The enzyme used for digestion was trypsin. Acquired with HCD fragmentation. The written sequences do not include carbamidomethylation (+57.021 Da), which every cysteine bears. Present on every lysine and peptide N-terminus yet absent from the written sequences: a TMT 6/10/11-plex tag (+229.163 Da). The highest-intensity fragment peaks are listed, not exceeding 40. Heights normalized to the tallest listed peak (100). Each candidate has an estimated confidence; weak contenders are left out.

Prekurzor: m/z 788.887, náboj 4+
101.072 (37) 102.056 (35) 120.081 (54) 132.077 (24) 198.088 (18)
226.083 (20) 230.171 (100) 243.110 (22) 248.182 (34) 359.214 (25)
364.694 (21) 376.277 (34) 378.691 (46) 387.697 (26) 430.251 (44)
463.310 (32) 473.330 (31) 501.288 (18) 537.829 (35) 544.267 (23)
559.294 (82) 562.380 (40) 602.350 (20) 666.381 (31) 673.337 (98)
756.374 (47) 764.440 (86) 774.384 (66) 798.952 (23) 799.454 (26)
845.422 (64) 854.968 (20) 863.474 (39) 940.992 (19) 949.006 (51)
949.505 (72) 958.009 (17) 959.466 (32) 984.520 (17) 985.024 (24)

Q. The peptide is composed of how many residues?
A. It contains 24 residues.

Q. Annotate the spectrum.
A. 376.28: y(1) | 463.31: y(2) | 562.38: y(3) | 537.83: y(7)++ | 602.35: y(8)++ | 666.38: y(9)++ | 764.44: y(11)++ | 359.21: b(1) | 430.25: b(2) | 559.29: b(3) | 673.34: b(4) | 774.38: b(5) | 845.42: b(6) | 959.47: b(7) | 798.95: y(12)-H3PO4++ | 863.47: y(13)-H3PO4++ | 949.01: y(15)-H3PO4++ | 984.52: y(16)-H3PO4++ | 756.37: b(5)-H2O | 243.11: internal-NQ | 101.07: immonium Q | 102.06: immonium E | 230.17: whole tag | 799.45: y(12)-H3PO4++ isotope | 949.51: y(15)-H3PO4++ isotope | 985.02: y(16)-H3PO4++ isotope

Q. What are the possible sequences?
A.
#1 EAENTANQAGNES(+79.97)PVQELRQDVSK: 0.99

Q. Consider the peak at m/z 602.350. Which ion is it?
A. The annotation at m/z 602.350 is y(8)++, which stands for the last 8 residues (ELRQDVSK), charge 2+.

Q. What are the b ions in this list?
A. b1, b2, b3, b4, b5, b6 and b7.

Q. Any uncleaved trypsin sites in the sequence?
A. Missed cleavages: 1; C-terminal to R19.

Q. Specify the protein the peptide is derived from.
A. WD repeat-containing protein 44 (Wdr44, Q6NVE8), residues 38 to 61.